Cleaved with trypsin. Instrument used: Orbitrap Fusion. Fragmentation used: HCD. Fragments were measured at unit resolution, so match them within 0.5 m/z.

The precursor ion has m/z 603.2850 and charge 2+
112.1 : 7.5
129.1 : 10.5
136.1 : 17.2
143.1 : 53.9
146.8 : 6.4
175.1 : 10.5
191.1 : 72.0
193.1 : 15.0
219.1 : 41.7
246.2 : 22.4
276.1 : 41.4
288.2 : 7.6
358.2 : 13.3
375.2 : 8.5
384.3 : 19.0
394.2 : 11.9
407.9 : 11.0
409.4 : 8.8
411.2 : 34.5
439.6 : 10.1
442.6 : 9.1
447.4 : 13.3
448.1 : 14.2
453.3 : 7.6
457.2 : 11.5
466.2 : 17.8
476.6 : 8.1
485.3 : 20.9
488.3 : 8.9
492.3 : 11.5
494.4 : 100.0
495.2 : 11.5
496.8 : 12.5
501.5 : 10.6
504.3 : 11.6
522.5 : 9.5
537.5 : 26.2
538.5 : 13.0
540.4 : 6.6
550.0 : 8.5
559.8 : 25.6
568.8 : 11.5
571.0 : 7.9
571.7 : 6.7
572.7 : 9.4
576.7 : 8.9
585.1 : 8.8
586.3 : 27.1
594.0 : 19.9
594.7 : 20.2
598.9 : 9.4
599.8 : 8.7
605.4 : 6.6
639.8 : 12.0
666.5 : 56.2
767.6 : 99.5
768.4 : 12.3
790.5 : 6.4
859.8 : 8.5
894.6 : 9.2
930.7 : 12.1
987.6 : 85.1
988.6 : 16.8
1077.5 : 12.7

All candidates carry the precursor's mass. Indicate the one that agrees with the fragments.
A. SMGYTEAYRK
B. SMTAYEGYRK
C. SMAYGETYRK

SMGYTEAYRK, candidate A.

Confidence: 99%
Ions assigned: {"y1-H2O": 129.1, "imm Y": 136.1, "a2": 191.1, "b2": 219.1, "b3": 276.1, "y6++": 384.3, "a4": 411.2, "y3 or y7++": 466.2, "y8++": 494.4, "y4": 537.5, "b5": 540.4, "prec-H2O++": 594.7, "y5": 666.5, "y6": 767.6, "y6 13C": 768.4, "y7": 930.7, "y8": 987.6, "y8 13C": 988.6}